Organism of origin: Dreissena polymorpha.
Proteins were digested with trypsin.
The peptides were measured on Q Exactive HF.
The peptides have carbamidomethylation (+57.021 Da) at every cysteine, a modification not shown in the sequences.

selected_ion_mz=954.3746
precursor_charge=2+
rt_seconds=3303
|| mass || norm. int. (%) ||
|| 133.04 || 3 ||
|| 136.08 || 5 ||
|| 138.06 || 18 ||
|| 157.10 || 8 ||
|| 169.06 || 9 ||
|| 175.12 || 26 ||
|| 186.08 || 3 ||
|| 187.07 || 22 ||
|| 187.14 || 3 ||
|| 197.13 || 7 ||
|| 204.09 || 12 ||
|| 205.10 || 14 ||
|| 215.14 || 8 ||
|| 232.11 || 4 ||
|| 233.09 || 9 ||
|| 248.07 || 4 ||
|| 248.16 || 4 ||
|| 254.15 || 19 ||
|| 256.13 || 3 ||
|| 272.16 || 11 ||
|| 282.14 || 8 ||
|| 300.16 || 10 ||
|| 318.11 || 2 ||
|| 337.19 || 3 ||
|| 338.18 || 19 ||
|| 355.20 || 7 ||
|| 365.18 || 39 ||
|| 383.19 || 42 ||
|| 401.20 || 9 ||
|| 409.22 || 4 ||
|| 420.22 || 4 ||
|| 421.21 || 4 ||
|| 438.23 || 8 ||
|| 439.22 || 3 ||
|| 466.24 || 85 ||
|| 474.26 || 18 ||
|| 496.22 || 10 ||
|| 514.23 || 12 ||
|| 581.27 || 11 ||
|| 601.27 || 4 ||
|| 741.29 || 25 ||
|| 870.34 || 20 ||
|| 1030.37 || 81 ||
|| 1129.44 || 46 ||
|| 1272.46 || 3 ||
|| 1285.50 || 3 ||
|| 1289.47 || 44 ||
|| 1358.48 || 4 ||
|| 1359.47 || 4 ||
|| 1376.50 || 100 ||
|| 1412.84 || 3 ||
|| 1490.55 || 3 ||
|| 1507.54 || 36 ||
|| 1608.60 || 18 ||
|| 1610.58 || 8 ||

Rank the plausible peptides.
EGLTMSCVCECDGAYR
Conf.: 0.99

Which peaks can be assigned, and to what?
175.12 = y1 +R | 338.18 = y2 +Y | 409.22 = y3 +A | 466.24 = y4 +G | 581.27 = y5 +D | 741.29 = y6 +C | 870.34 = y7 +E | 1030.37 = y8 +C | 1129.44 = y9 +V | 1289.47 = y10 +C | 1376.50 = y11 +S | 1507.54 = y12 +M | 1608.60 = y13 +T | 187.07 = b2 +EG | 300.16 = b3 +L | 401.20 = b4 +T | 1358.48 = y11-18 | 1359.47 = y11-17 | 169.06 = b2-18 | 282.14 = b3-18 | 383.19 = b4-18 | 514.23 = b5-18 | 601.27 = b6-18 | 272.16 = a3 | 187.14 = internal LT-28 | 197.13 = internal LT-18 | 205.10 = internal TM-28 | 215.14 = internal LT | 233.09 = internal TM | 248.07 = internal SC | 133.04 = C(cam) immonium | 136.08 = Y immonium

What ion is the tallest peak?
m/z 1376.50 corresponds to y11, i.e. the last 11 residues (SCVCECDGAYR), charge 1+.

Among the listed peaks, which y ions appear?
y1, y2, y3, y4, y5, y6, y7, y8, y9, y10, y11, y12 and y13.